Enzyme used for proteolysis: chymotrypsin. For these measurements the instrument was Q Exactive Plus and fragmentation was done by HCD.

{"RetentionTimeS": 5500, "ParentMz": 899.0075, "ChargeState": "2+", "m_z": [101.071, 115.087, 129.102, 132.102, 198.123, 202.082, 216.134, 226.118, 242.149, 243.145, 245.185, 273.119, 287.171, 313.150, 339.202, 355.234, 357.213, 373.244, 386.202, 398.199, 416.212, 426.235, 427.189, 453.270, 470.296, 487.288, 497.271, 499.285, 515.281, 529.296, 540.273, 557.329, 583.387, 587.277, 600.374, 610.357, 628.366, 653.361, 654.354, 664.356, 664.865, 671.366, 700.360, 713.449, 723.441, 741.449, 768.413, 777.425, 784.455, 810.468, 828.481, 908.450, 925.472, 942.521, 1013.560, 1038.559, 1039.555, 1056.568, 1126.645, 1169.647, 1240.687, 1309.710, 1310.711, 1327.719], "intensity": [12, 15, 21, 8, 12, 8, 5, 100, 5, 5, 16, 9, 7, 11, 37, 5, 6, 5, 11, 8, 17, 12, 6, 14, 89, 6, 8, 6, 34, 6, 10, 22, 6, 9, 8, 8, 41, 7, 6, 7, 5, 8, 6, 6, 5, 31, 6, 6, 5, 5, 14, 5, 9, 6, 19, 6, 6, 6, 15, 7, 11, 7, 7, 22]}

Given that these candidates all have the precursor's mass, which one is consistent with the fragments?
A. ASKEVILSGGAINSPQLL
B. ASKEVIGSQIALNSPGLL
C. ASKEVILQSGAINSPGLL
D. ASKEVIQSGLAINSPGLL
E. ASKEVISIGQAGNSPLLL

Candidate A, ASKEVILSGGAINSPQLL.

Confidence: almost certain
Peak annotations: 132.102 [y1] | 245.185 [y2] | 373.244 [y3] | 470.296 [y4] | 557.329 [y5] | 671.366 [y6] | 784.455 [y7] | 1056.568 [y11] | 1169.647 [y12] | 287.171 [b3] | 416.212 [b4] | 515.281 [b5] | 628.366 [b6] | 741.449 [b7] | 828.481 [b8] | 942.521 [b10] | 1013.560 [b11] | 1126.645 [b12] | 1240.687 [b13] | 1327.719 [b14] | 355.234 [y3-18] | 453.270 [y4-17] | 653.361 [y6-18] | 1038.559 [y11-18] | 398.199 [b4-18] | 497.271 [b5-18] | 610.357 [b6-18] | 723.441 [b7-18] | 810.468 [b8-18] | 1309.710 [b14-18] | 768.413 [b16-17(2+)] | 487.288 [a5] | 600.374 [a6] | 198.123 [int(PQ-28)] | 202.082 [int(NS)] | 216.134 [int(SK)] | 226.118 [int(PQ)] | 242.149 [int(QL)] | 273.119 [int(SGGA)] | 313.150 [int(SPQ)] | 339.202 [int(PQL)] | 357.213 [int(KEV)] | 386.202 [int(AINS)] | 426.235 [int(SPQL)] | 427.189 [int(NSPQ)] | 101.071 [Imm-Q] | 1039.555 [y11-18 iso1] | 1310.711 [b14-18 iso1]